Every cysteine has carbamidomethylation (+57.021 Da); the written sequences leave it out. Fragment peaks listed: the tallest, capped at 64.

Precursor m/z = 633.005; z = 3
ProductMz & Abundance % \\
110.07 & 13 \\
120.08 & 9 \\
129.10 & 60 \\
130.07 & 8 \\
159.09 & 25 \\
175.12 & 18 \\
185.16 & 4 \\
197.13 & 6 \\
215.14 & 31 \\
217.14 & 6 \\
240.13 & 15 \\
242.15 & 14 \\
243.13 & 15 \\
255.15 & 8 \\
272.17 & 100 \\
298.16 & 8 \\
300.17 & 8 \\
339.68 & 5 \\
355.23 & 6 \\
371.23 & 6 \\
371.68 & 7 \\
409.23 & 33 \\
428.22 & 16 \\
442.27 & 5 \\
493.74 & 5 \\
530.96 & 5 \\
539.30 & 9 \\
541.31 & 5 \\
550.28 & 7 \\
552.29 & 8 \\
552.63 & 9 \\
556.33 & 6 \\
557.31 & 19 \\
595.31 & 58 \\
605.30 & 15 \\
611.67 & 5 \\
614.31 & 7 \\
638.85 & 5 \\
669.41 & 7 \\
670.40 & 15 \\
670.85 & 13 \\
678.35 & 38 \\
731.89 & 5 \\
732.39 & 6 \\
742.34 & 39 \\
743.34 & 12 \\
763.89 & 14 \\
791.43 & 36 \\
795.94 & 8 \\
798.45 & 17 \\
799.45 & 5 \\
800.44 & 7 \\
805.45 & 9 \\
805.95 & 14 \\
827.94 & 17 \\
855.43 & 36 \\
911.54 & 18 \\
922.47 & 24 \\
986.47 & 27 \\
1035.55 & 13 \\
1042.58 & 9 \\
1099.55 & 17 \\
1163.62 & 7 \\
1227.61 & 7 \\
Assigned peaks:
110.07,imm H
159.09,imm W
175.12,y1
215.14,a2
242.15,internal LQ
243.13,b2
255.15,y2-NH3
272.17,y2
298.16,y4++
300.17,internal WL
339.68,y5-CH4SO++
355.23,internal LQL
371.23,b3
371.68,y5++
409.23,y3
428.22,y6++
493.74,y7++
539.30,b4-H2O
541.31,internal WLQL
550.28,y8++
552.29,y12+++
552.63,y12+++ M+1
556.33,internal KWLQ
557.31,b4
595.31,y4
611.67,parent-CH4SO+++
614.31,y9++
638.85,y10-CH4SO++
670.40,b5
670.85,y10++
678.35,y5-CH4SO
731.89,y11-CH4SO++
732.39,y11-CH4SO++ M+1
742.34,y5
763.89,y11++
791.43,y6-CH4SO
795.94,y12-CH4SO++
798.45,b6
827.94,y12++
855.43,y6
911.54,b7
922.47,y7-CH4SO
986.47,y7
1035.55,y8-CH4SO
1042.58,b8
1099.55,y8
1163.62,y9-CH4SO
1227.61,y9
Sequences that fit:
- LEKWLQLMLM[Oxidation]WHPR (0.99)
Modified residues: oxidation on M10; Matched intensity: 81%; Bonds covered: 12 of 13; From protein: Inhibitor of nuclear factor kappa-B kinase subunit beta (IKBKB, O14920); Observed mass: 1895.993 Da

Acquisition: Sample origin: Homo sapiens. Digestion of the proteins employed trypsin. Fragmentation technique: HCD.